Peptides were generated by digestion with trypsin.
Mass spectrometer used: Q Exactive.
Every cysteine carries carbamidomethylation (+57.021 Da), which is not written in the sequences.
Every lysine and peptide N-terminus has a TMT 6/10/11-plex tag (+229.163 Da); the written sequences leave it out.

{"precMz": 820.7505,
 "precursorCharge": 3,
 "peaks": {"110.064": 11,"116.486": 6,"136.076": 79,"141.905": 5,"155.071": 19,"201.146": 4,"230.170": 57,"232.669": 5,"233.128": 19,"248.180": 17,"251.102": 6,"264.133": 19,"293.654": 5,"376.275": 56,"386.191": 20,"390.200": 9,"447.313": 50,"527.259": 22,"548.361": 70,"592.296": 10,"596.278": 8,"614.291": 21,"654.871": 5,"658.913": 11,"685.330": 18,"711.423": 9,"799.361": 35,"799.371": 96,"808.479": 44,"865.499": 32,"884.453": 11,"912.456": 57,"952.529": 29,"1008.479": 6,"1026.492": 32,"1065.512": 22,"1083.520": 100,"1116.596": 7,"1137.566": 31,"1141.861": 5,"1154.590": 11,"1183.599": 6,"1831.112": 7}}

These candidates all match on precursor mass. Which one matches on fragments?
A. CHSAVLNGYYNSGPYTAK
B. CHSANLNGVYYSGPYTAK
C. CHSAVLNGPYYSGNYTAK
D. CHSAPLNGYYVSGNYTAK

Option: B; peptide: CHSANLNGVYYSGPYTAK. Matches among the b and y ions: 12 for A, 16 for B, 9 for C and 9 for D.

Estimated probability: 99%
Identified fragments:
376.28 → y1
447.31 → y2
548.36 → y3
711.42 → y4
808.48 → y5
865.50 → y6
952.53 → y7
390.20 → b1
527.26 → b2
264.13 → b2++
614.29 → b3
685.33 → b4
799.37 → b5
912.46 → b6
1026.49 → b7
1083.52 → b8
596.28 → b3-H2O
1008.48 → b7-H2O
1065.51 → b8-H2O
251.10 → internal YS
136.08 → Imm-Y
230.17 → whole tag